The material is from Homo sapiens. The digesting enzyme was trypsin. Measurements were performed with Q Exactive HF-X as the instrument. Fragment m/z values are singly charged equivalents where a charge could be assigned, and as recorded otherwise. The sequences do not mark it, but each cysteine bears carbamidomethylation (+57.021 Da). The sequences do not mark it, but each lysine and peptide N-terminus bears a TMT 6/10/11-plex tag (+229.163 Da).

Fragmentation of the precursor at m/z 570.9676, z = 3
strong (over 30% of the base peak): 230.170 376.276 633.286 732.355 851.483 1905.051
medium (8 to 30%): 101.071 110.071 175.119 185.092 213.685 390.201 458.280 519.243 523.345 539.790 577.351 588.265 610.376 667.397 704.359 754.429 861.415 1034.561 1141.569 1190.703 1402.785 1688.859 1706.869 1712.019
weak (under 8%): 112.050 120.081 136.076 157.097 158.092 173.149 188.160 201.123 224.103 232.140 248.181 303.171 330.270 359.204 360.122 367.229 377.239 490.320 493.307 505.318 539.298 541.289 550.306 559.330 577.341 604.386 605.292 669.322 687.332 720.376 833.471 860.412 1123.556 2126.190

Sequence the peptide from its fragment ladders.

The 3+ precursor ion, m/z 570.9676, has neutral mass 1709.881 Da.

Stepping through the y ions from the C-terminus, beginning from water plus a proton (19.018):
y1 376.276: +357.258 = K(+229.16)
y2 523.345: +147.069 = F
y3 610.376: +87.031 = S
y4 667.397: +57.021 = G
y5 754.429: +87.032 = S
y6 851.483: +97.054 = P
What is left from the last y ion to MH+: 859.41 = a gap (residues unknown)

For the b series, read from the N-terminus and start from a proton (1.007):
b1 390.201: +389.194 = C(+57.02) with the terminal +229.16
b2 519.243: +129.042 = E
b3 633.286: +114.043 = N
b4 732.355: +99.069 = V
b5 860.412: +128.057 = Q

The match is CENVQPSGSFK (calculated mass 1709.881 Da).

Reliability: confident, 99%
Fragment matches: [(101.071, "immonium Q"), (120.081, "immonium F"), (157.097, "int PS-CO"), (185.092, "int PS"), (230.170, "tag ion"), (376.276, "y1"), (390.201, "b1"), (519.243, "b2"), (523.345, "y2"), (605.292, "a3"), (610.376, "y3"), (633.286, "b3"), (667.397, "y4"), (704.359, "a4"), (732.355, "b4"), (754.429, "y5"), (833.471, "y6-H2O"), (851.483, "y6"), (860.412, "b5")]